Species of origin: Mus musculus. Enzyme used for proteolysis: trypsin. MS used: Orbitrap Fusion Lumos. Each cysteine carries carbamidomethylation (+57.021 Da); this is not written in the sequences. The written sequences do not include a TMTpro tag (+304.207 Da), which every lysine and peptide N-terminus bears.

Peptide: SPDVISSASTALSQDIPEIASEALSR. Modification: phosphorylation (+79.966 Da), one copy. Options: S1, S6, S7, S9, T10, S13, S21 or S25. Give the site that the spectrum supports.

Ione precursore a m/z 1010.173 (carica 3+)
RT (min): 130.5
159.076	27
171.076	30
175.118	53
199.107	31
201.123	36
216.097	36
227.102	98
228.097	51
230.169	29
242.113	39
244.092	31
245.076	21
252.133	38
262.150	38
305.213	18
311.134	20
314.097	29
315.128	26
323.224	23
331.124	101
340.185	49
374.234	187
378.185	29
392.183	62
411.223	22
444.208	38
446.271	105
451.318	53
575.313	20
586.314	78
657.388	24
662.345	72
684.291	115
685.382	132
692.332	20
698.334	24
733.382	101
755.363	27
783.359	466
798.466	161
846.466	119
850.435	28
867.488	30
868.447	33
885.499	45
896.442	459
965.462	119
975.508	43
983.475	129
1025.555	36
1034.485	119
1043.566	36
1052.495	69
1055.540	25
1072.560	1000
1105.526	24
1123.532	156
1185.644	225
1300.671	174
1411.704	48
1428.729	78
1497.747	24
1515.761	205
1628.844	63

The signal assigned to b3 at 684.291, b4 at 783.359 and b5 at 896.442 is compatible with S1 and not with S6. Looking at b4 at 783.359, b5 at 896.442 and b6 at 983.475, the match is with S1, not with S7. The assignment to S1 agrees with b4 at 783.359, b5 at 896.442 and b6 at 983.475, while the assignment to S9 does not. The position is S1, as in S(ph)PDVISSASTALSQDIPEIASEALSR.

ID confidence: high, 99%
Peak assignments: [(175.12, "y1"), (262.15, "y2"), (446.27, "y4"), (575.31, "y5"), (662.35, "y6"), (733.38, "y7"), (846.47, "y8"), (975.51, "y9"), (1072.56, "y10"), (1185.64, "y11"), (1300.67, "y12"), (1428.73, "y13"), (1515.76, "y14"), (1628.84, "y15"), (684.29, "b3"), (783.36, "b4"), (896.44, "b5"), (983.48, "b6"), (1055.54, "y10-17"), (1411.70, "y13-17"), (1497.75, "y14-18"), (586.31, "b3-98"), (685.38, "b4-98"), (798.47, "b5-98"), (885.50, "b6-98"), (965.46, "b6-18"), (1052.50, "b7-18"), (1043.57, "b8-98"), (1123.53, "b8-18"), (755.36, "a4"), (868.45, "a5"), (159.08, "int(SA)"), (199.11, "int(PE-28)"), (201.12, "int(IS)"), (216.10, "int(SQ)"), (227.10, "int(PE)"), (244.09, "int(QD)"), (331.12, "int(SQD)"), (340.19, "int(IPE)"), (411.22, "int(PEIA)"), (444.21, "int(LSQD)"), (305.21, "intact tag")]